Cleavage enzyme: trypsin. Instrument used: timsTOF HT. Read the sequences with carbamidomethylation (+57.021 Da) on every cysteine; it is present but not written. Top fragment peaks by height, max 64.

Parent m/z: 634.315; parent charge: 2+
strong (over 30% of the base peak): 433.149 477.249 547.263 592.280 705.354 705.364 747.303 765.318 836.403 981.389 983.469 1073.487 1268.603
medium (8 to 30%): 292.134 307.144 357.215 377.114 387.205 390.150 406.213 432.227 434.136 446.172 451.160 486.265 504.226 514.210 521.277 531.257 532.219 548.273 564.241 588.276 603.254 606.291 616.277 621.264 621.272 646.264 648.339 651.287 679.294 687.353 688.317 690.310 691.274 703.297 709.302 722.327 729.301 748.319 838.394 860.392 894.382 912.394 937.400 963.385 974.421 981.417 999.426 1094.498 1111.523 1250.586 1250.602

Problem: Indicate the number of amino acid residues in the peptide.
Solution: Residues: 11.

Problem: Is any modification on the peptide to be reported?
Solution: Negative.

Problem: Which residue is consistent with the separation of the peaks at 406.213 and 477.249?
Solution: The residue matching the gap of 71.036 is alanine (A), residue mass 71.037.

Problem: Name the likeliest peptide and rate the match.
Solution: GVQFMLDAVCK [very strong]

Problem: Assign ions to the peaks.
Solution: {"307.144": "y2", "406.213": "y3", "477.249": "y4", "592.280": "y5", "705.364": "y6", "836.403": "y7", "983.469": "y8", "1111.523": "y9", "432.227": "b4", "687.353": "y6-H2O", "1094.498": "y9-NH3", "547.263": "y9-H2O^2+", "446.172": "DAVC internal"}

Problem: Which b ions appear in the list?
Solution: b4.

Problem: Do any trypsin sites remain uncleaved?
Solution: No missed cleavages.